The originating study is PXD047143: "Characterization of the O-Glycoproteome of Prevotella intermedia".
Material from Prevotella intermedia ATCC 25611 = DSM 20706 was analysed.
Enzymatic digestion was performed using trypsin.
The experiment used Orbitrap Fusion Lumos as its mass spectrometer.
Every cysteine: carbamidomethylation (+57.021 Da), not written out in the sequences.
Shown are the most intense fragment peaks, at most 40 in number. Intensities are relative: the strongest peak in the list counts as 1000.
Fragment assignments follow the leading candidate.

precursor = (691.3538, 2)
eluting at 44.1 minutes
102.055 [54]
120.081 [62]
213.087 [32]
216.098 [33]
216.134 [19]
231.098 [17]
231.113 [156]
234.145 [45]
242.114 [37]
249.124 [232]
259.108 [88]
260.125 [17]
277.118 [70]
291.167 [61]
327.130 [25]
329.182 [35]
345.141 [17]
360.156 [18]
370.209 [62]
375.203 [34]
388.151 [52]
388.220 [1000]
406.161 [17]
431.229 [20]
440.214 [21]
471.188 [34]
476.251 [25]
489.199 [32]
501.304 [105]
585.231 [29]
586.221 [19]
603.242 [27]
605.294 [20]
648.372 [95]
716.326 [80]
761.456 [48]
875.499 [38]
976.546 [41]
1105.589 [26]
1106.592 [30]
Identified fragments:
m/z 234.145: y2
m/z 291.167: y3
m/z 388.220: y4
m/z 501.304: y5
m/z 648.372: y6
m/z 761.456: y7
m/z 875.499: y8
m/z 976.546: y9
m/z 1105.589: y10
m/z 277.118: b2
m/z 406.161: b3
m/z 216.134: y2-H2O
m/z 370.209: y4-H2O
m/z 259.108: b2-H2O
m/z 388.151: b3-H2O
m/z 489.199: b4-H2O
m/z 603.242: b5-H2O
m/z 716.326: b6-H2O
m/z 102.055: a1
m/z 249.124: a2
m/z 213.087: int ET-H2O
m/z 216.098: int TN
m/z 231.098: int ET
m/z 242.114: int PGS
m/z 327.130: int ETN-H2O
m/z 329.182: int TNL
m/z 345.141: int ETN
m/z 375.203: int NLF
m/z 476.251: int TNLF
m/z 120.081: imm(F)
m/z 1106.592: y10 13C
Potential peptides:
1) EFETNLFIPGSK [very strong, 99%]
Molecular formula: C64H96N14O20
Intensity explained: 88%
Cleavages seen: 9 of 11
Species: Prevotella intermedia
Precursor neutral mass: 1380.693 Da
Stretches of unproven order: E1-F2, S11-K12